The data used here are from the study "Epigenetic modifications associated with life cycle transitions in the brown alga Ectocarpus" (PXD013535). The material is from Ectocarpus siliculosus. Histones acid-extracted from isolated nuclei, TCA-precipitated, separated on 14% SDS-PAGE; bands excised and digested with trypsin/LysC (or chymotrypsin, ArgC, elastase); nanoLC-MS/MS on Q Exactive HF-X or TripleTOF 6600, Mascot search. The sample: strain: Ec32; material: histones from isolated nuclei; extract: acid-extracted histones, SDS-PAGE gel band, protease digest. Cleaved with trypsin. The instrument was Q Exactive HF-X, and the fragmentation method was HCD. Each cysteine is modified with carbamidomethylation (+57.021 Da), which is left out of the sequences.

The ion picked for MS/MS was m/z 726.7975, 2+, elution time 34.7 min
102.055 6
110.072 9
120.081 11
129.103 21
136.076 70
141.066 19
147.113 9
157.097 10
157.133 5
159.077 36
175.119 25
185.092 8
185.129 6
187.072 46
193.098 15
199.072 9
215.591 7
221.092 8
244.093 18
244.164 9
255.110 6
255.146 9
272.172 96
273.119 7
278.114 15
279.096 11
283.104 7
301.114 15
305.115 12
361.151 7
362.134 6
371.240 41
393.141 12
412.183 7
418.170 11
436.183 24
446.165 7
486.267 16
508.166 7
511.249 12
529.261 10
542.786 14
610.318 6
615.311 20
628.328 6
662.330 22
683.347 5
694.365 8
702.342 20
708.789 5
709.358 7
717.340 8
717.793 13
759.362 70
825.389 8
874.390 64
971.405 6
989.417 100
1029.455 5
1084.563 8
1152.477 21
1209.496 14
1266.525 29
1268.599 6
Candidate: GEGGYDDGSEDVPR
Est. probability: 0.99
Could also be: -
Modifications: none; Monoisotopic mass: 1451.5801 Da; Mass error: +0.3 ppm; Cleavages seen: 12 of 13; Source protein: Naphthoate synthase (Esi_0109_0083, D7FHN1); Protein positions: 61-74; Protein's organism: Ectocarpus siliculosus; Measured neutral mass: 1451.580 Da
Matched peaks:
mz,ion
989.417,y9
272.172,y2
759.362,y7
136.076,imm Y
874.390,y8
187.072,b2
371.240,y3
159.077,a2
1266.525,y12
175.119,y1
1152.477,y10
702.342,y6
615.311,y5
244.093,b3
486.267,y4
278.114,internal GGY
193.098,internal GY-28
301.114,b4
1209.496,y11
717.793,precursor-18^2
393.141,internal GGYD
279.096,internal YD
255.146,y2-17
221.092,internal GY
283.104,b4-18
273.119,a4
446.165,b5-18
971.405,y9-18
102.055,imm E